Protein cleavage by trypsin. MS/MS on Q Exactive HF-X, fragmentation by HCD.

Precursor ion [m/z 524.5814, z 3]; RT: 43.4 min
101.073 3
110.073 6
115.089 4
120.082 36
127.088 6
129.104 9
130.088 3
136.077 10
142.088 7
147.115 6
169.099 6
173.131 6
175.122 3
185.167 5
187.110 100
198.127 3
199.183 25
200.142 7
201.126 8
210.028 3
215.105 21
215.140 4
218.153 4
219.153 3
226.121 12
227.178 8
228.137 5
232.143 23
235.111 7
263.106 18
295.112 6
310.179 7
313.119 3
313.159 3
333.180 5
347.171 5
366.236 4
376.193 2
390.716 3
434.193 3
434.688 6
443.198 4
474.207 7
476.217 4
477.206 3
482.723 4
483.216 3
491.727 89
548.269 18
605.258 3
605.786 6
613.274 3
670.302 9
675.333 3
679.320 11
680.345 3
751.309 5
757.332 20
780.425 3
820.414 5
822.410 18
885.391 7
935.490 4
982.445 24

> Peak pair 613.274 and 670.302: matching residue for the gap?
Delta = 57.028; match: glycine (G) (residue mass 57.021).

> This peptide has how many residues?
Peptide length = 14 residues.

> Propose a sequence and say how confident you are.
DVFDLPQSGHEN[Deamidated]GR [near certain]

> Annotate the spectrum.
175.12 y1; 232.14 y2; 347.17 y3; 476.22 y4; 613.27 y5; 670.30 y6; 757.33 y7; 885.39 y8; 443.20 y8^2; 982.45 y9; 491.73 y9^2; 548.27 y10^2; 605.79 y11^2; 679.32 y12^2; 215.11 b2; 477.21 b4; 434.19 y8-H2O^2; 434.69 y8-NH3^2; 482.72 y9-H2O^2; 483.22 y9-NH3^2; 187.11 a2; 198.13 PQ-CO internal; 226.12 PQ internal; 235.11 FD-CO internal; 263.11 FD internal; 376.19 FDL internal; 101.07 imm Q; 110.07 imm H; 120.08 imm F

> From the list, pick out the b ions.
b2 and b4.